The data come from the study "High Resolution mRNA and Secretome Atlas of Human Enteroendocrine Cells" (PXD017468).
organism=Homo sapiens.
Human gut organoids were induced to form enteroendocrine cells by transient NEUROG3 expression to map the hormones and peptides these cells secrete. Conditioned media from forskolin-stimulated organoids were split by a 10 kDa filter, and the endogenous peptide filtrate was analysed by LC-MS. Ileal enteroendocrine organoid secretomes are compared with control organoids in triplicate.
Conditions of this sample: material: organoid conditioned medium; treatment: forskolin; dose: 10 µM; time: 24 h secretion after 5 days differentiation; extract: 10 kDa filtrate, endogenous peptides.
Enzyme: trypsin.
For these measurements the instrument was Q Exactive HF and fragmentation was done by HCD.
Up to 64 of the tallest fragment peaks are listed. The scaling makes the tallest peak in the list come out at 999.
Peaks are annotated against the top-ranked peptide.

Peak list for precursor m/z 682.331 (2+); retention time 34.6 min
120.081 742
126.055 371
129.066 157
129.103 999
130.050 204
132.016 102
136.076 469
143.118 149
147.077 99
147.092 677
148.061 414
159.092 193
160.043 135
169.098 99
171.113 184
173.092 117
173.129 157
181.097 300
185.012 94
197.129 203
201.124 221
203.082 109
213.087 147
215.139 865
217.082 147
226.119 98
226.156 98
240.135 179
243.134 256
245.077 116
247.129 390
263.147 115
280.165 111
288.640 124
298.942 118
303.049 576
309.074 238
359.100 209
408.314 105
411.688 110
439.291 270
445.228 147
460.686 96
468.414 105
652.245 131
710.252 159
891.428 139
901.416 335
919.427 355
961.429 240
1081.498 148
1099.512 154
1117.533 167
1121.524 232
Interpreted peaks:
120.08 F immonium
130.05 y1-H2O
148.06 y1
215.14 a2
243.13 b2
247.13 y2
445.23 y4
891.43 a8
901.42 b8-H2O
919.43 b8
1099.51 b10-H2O
1117.53 b10
1121.52 y10
What it could be: {"EIFDSRGNPTVE": "65%"}
Neutral mass: 1362.647 Da